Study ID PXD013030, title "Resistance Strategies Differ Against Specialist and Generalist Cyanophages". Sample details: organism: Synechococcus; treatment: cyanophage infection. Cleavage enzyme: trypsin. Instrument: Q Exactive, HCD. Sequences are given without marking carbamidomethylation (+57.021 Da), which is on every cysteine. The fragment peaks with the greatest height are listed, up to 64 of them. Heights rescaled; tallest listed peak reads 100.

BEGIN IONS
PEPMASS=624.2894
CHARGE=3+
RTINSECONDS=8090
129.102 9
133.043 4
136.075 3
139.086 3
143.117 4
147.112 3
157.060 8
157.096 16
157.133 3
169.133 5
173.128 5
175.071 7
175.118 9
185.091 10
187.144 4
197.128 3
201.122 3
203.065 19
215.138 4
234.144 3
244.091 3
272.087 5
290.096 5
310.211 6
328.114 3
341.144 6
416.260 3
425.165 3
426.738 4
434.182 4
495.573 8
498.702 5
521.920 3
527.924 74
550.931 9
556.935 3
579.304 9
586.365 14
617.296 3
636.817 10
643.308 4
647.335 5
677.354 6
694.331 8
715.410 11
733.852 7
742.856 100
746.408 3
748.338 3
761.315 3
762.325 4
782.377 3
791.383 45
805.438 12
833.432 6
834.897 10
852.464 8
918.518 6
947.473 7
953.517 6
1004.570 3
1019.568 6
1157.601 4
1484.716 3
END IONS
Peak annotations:
175.118 → y1
416.260 → y3
586.365 → y5
715.410 → y6
852.464 → y7
426.738 → y7²⁺
953.517 → y8
1157.601 → y10
579.304 → y10²⁺
636.817 → y11²⁺
694.331 → y12²⁺
1484.716 → y13
742.856 → y13²⁺
791.383 → y14²⁺
527.924 → y14³⁺
834.897 → y15²⁺
556.935 → y15³⁺
203.065 → b2
290.096 → b3
733.852 → y13-H2O²⁺
782.377 → y14-H2O²⁺
272.087 → b3-H2O
175.071 → a2
157.096 → SP-CO internal
185.091 → SP internal
328.114 → PDD internal
425.165 → PPDD internal
Likeliest peptide: SDSPPDDGFTHEGLLQR - 0.99
Modifications: none; Molecular formula: C79H119N23O30; Mass error: -1.6 ppm; Share of listed intensity explained: 69%; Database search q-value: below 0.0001; Order not fixed by the main ion series: S1-D2, G8-F9, G13-L14, L15-Q16